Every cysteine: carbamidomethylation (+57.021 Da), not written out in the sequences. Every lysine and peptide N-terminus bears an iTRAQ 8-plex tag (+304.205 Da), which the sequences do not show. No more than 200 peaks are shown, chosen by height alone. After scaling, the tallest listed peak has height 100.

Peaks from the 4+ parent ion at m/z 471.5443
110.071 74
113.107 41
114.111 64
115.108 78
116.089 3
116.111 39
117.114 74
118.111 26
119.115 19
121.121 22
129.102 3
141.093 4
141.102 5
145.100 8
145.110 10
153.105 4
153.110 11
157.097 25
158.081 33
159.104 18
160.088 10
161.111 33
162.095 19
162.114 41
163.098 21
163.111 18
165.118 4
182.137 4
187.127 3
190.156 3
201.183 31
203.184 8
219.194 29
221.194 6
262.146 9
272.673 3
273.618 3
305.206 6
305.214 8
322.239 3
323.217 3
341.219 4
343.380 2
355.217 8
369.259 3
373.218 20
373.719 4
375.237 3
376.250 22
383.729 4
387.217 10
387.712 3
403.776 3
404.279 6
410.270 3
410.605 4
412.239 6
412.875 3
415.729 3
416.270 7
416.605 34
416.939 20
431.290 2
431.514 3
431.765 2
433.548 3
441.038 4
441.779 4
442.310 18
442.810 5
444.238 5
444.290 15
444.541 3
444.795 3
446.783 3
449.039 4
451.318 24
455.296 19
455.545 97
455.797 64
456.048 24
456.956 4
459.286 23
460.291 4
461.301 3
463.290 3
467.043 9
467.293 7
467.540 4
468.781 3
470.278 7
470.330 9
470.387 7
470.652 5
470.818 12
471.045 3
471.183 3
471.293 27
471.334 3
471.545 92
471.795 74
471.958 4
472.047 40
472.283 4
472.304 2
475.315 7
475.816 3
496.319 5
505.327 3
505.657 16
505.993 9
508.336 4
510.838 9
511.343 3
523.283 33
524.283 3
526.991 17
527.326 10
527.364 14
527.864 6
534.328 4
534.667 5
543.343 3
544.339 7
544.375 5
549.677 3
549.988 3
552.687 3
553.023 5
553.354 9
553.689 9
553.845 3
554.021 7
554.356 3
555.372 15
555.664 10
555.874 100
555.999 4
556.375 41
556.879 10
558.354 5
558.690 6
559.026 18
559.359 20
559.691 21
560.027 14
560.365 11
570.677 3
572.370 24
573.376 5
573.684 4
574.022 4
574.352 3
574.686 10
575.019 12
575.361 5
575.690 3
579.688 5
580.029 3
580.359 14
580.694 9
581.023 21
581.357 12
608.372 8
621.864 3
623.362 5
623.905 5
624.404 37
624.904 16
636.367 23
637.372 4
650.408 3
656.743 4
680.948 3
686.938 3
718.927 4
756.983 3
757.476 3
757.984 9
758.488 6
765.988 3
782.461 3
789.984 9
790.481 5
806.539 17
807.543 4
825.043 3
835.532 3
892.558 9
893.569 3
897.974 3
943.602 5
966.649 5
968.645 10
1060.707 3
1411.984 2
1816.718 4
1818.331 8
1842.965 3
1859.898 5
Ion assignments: 110.071 imm. H, 113.107 tag reporter, 114.111 tag reporter, 115.108 tag reporter, 116.111 tag reporter, 117.114 tag reporter, 118.111 tag reporter, 119.115 tag reporter, 121.121 tag reporter, 305.214 intact tag, 376.250 b1, 387.217 b4(2+), 387.712 b4(2+) isotope, 415.729 b5(2+), 416.605 y6(3+), 416.939 y6(3+) isotope, 442.310 y2(2+), 442.810 y2(2+) isotope, 444.238 b6(2+), 451.318 y1, 455.545 precursor-CH4SO(4+), 455.797 precursor-CH4SO(4+) isotope, 456.048 precursor-CH4SO(4+) 2nd isotope, 459.286 b2-CH4SO, 460.291 b2-CH4SO isotope, 467.043 precursor-H2O(4+), 467.293 precursor-NH3(4+), 467.540 precursor-NH3(4+) isotope, 471.545 precursor(4+), 471.795 precursor(4+) isotope, 472.047 precursor(4+) 2nd isotope, 472.304 precursor(4+) 3rd isotope, 523.283 b2, 524.283 b2 isotope, 527.364 y4(2+), 527.864 y4(2+) isotope, 555.874 y5(2+), 556.375 y5(2+) isotope, 556.879 y5(2+) 2nd isotope, 572.370 b3-CH4SO, 573.376 b3-CH4SO isotope, 608.372 a3, 624.404 y6(2+), 624.904 y6(2+) isotope, 636.367 b3, 637.372 b3 isotope, 680.948 y7(2+)
Peptide: AM[+15.9949]IHGGLKK
Certainty: firm
Mass error: -5.8 ppm
Share of listed intensity explained: 54%
Bond coverage: 8 of 8
Neutral mass: 1882.148 Da
Residues the ladder does not order: none

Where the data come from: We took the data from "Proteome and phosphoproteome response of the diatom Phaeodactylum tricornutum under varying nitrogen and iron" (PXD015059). The sample under study is from Phaeodactylum tricornutum. Sample conditions: material: cells; fraction: fraction 1. The spectra were recorded on LTQ Orbitrap Velos.